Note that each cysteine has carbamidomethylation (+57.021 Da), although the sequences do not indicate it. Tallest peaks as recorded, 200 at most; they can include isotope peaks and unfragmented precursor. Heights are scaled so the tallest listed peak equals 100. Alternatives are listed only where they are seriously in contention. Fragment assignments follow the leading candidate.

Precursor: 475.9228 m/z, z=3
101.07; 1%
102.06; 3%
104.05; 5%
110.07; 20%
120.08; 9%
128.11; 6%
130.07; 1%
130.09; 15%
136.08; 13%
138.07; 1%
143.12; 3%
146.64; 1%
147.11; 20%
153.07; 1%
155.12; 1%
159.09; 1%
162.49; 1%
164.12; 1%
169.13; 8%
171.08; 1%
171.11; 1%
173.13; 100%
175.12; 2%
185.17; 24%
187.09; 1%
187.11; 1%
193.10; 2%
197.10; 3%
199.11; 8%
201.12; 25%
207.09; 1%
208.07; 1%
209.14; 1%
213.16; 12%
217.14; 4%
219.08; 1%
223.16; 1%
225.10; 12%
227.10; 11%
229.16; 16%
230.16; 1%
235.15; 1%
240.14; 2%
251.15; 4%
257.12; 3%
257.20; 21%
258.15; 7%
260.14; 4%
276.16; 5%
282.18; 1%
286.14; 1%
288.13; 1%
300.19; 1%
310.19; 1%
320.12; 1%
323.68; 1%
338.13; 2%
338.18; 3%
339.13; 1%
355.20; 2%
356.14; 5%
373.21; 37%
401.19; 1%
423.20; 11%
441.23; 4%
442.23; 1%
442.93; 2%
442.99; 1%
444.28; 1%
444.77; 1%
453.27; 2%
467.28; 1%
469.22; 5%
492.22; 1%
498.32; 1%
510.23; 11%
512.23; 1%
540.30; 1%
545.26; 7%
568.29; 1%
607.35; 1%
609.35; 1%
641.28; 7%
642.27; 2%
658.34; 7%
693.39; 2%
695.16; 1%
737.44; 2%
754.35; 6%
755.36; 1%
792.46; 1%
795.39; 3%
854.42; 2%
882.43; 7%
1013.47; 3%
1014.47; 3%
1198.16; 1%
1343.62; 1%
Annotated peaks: 173.13 [a2], 373.21 [y3], 201.12 [b2], 185.17 [internal-LV-28], 147.11 [y1], 110.07 [imm(H)], 130.09 [y1-17], 213.16 [internal-LV], 225.10 [internal-SH], 423.20 [internal-HLGD], 227.10 [internal-PE], 199.11 [internal-PE-28], 882.43 [y8], 545.26 [y5], 658.34 [y6], 258.15 [y2-18], 276.16 [y2], 104.05 [imm(M)], 356.14 [internal-MSH], 469.22 [internal-LMSH], 251.15 [internal-HL], 1013.47 [y9], 338.18 [internal-SHL], 102.06 [imm(E)], 143.12 [internal-LG-28], 795.39 [y7], 1014.47 [y9 iso1], 197.10 [internal-SH-28], 355.20 [y3-18], 338.13 [internal-MSH-18], 130.07 [y2-17^2], 300.19 [b3], 171.11 [internal-LG], 187.11 [y3^2], 223.16 [internal-HL-28], 219.08 [internal-MS], 286.14 [internal-LGD], 282.18 [b3-18], 207.09 [internal-SH-18], 339.13 [internal-MSH-18 iso1]
Matches: {"SLVLMSHLGDPEK": "90%"}
Modifications: none
Precursor mass error: +9.3 ppm
Matched intensity: 70%
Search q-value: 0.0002
Protein match: Phosphoglycerate kinase (pgk, A0A0B7GTT2)
Neutral mass: 1424.747 Da
Residues the ladder does not order: S1-L2, G9-D10

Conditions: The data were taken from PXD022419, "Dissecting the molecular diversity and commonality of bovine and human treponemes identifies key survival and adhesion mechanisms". Conditions of this sample: material: cell pellet. The digestion used trypsin. Measured on Q Exactive.